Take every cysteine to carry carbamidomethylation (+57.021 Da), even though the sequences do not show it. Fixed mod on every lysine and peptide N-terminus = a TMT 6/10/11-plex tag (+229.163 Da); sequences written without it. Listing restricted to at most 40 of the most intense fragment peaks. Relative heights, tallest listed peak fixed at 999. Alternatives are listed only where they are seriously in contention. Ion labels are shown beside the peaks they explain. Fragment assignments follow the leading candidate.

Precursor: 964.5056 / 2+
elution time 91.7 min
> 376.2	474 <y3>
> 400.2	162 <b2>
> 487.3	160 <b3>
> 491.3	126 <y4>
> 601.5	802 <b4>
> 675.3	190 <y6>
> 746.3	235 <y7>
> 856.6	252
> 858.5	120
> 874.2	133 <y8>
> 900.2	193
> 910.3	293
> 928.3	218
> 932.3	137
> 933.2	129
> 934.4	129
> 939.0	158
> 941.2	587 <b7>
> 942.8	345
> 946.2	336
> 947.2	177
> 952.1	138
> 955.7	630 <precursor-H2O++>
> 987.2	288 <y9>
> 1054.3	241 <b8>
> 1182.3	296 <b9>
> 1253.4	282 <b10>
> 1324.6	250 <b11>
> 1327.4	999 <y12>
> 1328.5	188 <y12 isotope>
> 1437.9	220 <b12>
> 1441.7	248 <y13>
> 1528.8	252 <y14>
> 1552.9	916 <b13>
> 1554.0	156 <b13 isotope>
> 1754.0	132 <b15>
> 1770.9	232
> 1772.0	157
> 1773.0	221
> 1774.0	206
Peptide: GLSNPNELQAAIDSNR - very strong, 99%
Matched intensity: 70% | Bonds covered: 11 of 15 | Species: Homo sapiens | Measured neutral mass: 1926.997 Da | Stretches of unproven order: G1-L2, P5-E7, S14-N15

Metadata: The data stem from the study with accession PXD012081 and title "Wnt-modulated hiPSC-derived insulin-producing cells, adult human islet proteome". Material from Homo sapiens was analysed. Recorded for this sample: run type: fraction series; material: hiPSC-derived pancreatic endocrine cells and adult pancreatic islets (mixed in TMT pool); extract: basic pH reversed-phase peptide fraction. The digesting enzyme was trypsin. Spectra from Orbitrap Fusion, fragmentation method CID. Fragment m/z values are accurate only to about 0.5.